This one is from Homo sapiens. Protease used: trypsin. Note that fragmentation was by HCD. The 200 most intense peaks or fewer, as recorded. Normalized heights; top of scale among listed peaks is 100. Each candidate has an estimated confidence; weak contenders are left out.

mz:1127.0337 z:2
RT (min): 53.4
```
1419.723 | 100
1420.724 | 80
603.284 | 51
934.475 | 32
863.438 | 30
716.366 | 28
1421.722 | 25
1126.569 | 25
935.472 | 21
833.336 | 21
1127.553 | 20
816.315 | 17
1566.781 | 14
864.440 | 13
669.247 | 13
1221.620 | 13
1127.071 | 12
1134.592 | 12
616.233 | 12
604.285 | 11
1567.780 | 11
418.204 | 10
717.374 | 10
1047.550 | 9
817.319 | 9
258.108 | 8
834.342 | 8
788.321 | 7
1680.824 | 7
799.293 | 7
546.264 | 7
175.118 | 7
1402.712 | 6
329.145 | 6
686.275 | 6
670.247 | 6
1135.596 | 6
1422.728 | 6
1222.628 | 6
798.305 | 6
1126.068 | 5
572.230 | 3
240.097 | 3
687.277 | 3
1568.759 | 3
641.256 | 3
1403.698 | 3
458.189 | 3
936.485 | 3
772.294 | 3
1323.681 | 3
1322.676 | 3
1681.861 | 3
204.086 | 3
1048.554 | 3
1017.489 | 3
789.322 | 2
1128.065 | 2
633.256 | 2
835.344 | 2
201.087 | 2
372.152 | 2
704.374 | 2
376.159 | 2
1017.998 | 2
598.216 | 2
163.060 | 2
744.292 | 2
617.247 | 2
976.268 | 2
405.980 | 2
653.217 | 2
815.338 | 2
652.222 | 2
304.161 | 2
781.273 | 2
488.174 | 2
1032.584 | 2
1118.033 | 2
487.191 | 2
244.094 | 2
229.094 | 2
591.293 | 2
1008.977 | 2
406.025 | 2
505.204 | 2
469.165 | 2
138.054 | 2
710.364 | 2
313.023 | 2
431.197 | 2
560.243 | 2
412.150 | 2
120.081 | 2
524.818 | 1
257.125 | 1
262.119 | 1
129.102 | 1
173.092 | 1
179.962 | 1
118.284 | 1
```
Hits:
  AEQENNFPTSSIAFLGQNER at M+1 (confidence 0.90)
Formula: C96H146N28O35 | Explained intensity: 79% | Bond coverage: 18 of 19 | Neutral mass: 2252.053 Da (M+1 peak) | Order not fixed by the main ion series: A1-E2
Peaks accounted for: y13+ at 1419.723, y13+ 13C at 1420.724, y5+ at 603.284, y8+ at 934.475, y7+ at 863.438, y6+ at 716.366, y13+ 13C2 at 1421.722, y8+ 13C at 935.472, b7+ at 833.336, b7-NH3+ at 816.315, y14+ at 1566.781, y7+ 13C at 864.440, b6-NH3+ at 669.247, y11+ at 1221.620, y10+ at 1134.592, y5+ 13C at 604.285, y14+ 13C at 1567.780, y3+ at 418.204, y6+ 13C at 717.374, y9+ at 1047.550, b7-NH3+ 13C at 817.319, EQ internal at 258.108, b7+ 13C at 834.342, y15+ at 1680.824, y4+ at 546.264, y1+ at 175.118, y13-NH3+ at 1402.712, b3+ at 329.145, b6+ at 686.275, b6-NH3+ 13C at 670.247, y10+ 13C at 1135.596, y13+ 13C3 at 1422.728, y11+ 13C at 1222.628, b5+ at 572.230, EQ-H2O internal at 240.097, b6+ 13C at 687.277, b4+ at 458.189, y12+ 13C at 1323.681, y12+ at 1322.676, y9+ 13C at 1048.554, y18-H2O++ at 1017.489, b7+ 13C2 at 835.344, b2+ at 201.087, QEN internal at 372.152, NNF internal at 376.159, y18-H2O++ 13C at 1017.998, b7-H2O+ at 815.338, y2+ at 304.161, precursor-NH3++ at 1118.033, EN internal at 244.094, NN internal at 229.094, ENNF internal at 505.204, y13++ at 710.364, immonium F at 120.081, NF internal at 262.119, a2+ at 173.092